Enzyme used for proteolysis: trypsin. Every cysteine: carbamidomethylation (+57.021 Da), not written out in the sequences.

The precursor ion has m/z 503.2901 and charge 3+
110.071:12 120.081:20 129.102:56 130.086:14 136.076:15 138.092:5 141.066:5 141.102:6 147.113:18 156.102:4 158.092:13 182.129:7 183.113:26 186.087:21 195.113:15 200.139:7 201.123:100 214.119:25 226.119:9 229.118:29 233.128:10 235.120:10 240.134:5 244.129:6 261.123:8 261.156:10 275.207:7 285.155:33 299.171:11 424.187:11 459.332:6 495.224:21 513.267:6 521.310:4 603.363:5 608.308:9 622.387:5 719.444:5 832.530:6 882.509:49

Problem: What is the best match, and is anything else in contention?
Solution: DLVNAIPYYAIKK
How sure: high, 99%

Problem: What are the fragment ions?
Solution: [(129.102, "y1-H2O+"), (130.086, "y1-NH3+"), (136.076, "imm Y"), (147.113, "y1+"), (201.123, "a2+"), (229.118, "b2+"), (275.207, "y2+"), (285.155, "int VNA"), (299.171, "int NAI"), (424.187, "int PYY"), (459.332, "y4+"), (495.224, "int PYYA"), (513.267, "b5+"), (608.308, "int PYYAI"), (622.387, "y5+"), (882.509, "y7+")]

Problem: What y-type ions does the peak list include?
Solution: y1, y2, y4, y5 and y7.

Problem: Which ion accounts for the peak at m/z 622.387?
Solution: Assignment for m/z 622.387: y5+, i.e. the last 5 residues (YAIKK), charge 1+.

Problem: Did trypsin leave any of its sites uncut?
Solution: Missed cleavages: 1; C-terminal to K12.

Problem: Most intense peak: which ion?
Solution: The signal at m/z 201.123 is annotated a2+: the first 2 residues (DL), charge 1+, minus CO.